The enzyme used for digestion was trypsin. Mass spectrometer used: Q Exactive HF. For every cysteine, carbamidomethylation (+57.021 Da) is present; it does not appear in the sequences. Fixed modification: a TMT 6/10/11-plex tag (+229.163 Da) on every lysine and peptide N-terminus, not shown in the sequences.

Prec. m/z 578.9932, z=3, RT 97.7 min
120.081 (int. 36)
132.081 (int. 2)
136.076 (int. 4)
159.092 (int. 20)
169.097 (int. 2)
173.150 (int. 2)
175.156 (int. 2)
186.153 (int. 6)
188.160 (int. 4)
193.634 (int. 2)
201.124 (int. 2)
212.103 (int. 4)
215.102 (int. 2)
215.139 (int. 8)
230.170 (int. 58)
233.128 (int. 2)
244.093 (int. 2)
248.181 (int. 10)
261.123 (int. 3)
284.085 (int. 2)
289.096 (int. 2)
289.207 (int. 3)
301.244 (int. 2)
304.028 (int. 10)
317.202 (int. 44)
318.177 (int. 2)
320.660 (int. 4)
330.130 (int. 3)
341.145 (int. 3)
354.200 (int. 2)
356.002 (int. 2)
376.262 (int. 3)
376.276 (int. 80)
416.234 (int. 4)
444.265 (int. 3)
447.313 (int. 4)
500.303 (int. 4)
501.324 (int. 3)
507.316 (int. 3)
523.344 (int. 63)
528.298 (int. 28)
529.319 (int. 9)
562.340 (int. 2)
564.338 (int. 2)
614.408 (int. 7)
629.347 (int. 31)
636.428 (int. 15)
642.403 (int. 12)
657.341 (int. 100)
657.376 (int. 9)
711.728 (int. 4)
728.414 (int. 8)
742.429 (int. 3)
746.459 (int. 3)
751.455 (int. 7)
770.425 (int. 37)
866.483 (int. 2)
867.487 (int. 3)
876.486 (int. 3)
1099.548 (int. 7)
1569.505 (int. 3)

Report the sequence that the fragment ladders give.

Taking the precursor at m/z 578.9932 with its charge of 3+, we get a neutral mass of 1733.958 Da.

The y ladder begins at 19.018 (water plus a proton) and is read from the C-terminus:
y1 376.276: +357.258 = K(+229.16)
y2 523.344: +147.068 = F
y3 636.428: +113.084 = L/I
y4 751.455: +115.027 = D
y5 866.483: +115.028 = D
Delta mass, final y ion to intact peptide (MH+): 868.48 = a gap, left open

From the N-terminus, the b series, with one proton (1.007) as its origin:
b1 317.202: +316.195 = S with the terminal +229.16
b3 528.298: +211.096 = a gap consistent with N + P
b4 657.341: +129.043 = E
b5 770.425: +113.084 = L/I
b(n) 1099.548: +329.123 = a gap, left open
From the last b ion to the whole peptide (MH+, less water): 617.41 = a gap, left open

The complement of y 866.483 lies 99.06 from b 770.425: V

These steps get as far as S(211.096 Da)ELVDDLFK, leaving the gaps open. L = Leu or Ile.

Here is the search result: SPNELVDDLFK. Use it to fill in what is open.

- PN: calculated 211.096, observed 211.096
The peptide's calculated mass is 1733.961 Da.

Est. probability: 99%
Identified fragments: 657.341 (b4), 376.276 (y1), 523.344 (y2), 230.170 (whole tag), 317.202 (b1), 770.425 (b5), 120.081 (imm F), 629.347 (a4), 528.298 (b3), 636.428 (y3), 1099.548 (b8), 751.455 (y4), 500.303 (a3), 212.103 (internal-PN), 742.429 (a5), 289.207 (a1), 341.145 (internal-PNE), 330.130 (internal-VDD), 215.102 (internal-VD), 866.483 (y5), 244.093 (internal-NE)
Probable co-eluting peptide: ALQDAFLAIDAK (3+, m/z 578.68): 447.313 (y2), 562.340 (y3), 657.376 (b4), 728.414 (b5), 746.459 (y5)